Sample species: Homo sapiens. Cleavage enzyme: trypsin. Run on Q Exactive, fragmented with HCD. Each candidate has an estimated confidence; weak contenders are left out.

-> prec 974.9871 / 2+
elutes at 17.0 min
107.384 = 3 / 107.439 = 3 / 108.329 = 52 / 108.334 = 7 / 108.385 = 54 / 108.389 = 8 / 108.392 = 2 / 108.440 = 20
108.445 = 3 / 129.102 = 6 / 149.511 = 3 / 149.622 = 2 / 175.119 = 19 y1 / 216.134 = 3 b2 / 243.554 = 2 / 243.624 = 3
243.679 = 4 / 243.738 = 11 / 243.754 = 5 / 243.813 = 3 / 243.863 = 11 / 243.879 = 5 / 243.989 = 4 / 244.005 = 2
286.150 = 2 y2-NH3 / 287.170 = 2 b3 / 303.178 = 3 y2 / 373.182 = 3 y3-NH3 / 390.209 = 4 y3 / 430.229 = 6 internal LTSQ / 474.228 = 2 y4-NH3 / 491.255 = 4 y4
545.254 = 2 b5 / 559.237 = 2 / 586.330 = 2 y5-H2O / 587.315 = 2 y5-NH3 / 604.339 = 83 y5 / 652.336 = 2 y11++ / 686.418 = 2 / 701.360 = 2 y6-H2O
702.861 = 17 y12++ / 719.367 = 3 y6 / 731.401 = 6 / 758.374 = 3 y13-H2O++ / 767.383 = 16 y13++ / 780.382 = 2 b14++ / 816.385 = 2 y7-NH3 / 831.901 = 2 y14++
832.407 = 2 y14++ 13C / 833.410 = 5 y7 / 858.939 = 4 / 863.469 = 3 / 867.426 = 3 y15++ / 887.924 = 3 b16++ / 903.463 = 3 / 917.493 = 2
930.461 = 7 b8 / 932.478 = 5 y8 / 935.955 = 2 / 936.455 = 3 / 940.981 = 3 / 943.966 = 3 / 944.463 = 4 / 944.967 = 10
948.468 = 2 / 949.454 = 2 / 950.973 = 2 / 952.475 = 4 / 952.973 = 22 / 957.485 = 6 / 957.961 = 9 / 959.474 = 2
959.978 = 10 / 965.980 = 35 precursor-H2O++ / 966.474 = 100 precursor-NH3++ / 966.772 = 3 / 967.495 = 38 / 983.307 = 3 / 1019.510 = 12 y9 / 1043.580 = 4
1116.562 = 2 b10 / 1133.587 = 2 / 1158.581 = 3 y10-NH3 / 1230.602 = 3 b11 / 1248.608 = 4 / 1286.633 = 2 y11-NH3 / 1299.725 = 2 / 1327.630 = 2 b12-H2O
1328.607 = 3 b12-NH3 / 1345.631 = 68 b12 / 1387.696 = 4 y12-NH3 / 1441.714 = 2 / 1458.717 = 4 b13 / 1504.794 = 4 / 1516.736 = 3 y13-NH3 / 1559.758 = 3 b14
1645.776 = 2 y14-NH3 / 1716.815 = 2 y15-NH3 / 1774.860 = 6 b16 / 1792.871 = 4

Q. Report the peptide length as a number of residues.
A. Peptide length = 17 residues.

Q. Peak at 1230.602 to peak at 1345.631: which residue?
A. Difference 115.029, in line with aspartate (D) (residue mass 115.027).

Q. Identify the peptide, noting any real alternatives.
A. {"SKAEETQRSVNDLTSQR": "confident, 99%"}